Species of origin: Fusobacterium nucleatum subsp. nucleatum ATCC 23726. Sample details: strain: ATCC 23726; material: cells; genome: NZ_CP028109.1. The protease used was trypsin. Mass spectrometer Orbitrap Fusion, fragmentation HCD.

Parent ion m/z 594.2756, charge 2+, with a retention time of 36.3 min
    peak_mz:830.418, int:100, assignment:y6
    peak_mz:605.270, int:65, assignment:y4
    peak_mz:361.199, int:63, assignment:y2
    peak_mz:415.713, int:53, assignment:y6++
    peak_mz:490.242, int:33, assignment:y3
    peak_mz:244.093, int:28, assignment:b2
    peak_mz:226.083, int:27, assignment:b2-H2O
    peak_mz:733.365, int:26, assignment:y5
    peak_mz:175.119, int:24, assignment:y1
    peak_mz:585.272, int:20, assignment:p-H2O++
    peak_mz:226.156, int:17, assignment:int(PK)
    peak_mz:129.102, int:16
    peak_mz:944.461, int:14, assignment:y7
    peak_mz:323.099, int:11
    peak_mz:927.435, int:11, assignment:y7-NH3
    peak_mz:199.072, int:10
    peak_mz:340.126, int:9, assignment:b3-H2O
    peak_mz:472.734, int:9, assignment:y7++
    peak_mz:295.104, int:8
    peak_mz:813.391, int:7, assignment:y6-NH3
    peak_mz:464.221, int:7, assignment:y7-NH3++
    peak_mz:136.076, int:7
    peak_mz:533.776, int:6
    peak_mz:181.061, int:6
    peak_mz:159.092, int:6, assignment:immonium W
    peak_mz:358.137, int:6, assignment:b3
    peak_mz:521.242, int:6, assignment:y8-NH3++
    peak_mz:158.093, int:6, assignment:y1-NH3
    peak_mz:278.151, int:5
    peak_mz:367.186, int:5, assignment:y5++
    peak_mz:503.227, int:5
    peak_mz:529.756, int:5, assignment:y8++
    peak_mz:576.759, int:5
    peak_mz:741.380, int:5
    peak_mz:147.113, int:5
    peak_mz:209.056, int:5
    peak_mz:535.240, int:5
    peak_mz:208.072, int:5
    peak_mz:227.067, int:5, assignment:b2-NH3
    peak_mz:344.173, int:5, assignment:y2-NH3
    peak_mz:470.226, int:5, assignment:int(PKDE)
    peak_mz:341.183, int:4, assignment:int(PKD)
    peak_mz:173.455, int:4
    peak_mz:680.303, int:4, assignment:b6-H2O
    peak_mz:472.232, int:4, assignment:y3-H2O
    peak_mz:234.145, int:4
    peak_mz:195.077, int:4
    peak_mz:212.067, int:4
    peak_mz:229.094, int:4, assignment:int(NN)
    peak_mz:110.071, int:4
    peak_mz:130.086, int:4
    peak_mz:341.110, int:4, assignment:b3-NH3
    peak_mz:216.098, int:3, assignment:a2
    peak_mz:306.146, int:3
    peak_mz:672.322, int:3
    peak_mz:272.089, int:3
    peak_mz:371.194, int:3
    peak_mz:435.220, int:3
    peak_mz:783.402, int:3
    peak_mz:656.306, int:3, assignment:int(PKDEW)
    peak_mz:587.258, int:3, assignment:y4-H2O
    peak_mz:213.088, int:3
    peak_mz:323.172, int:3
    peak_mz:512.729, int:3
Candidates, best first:
#1 ENNPKDEWR | 99%
Formula: C50H74N16O18 | Precursor mass error: -0.0 ppm | Share of listed intensity explained: 79% | Cleavages seen: 8 of 8 | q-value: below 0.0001 | Neutral mass: 1186.537 Da | Order not fixed by the main ion series: none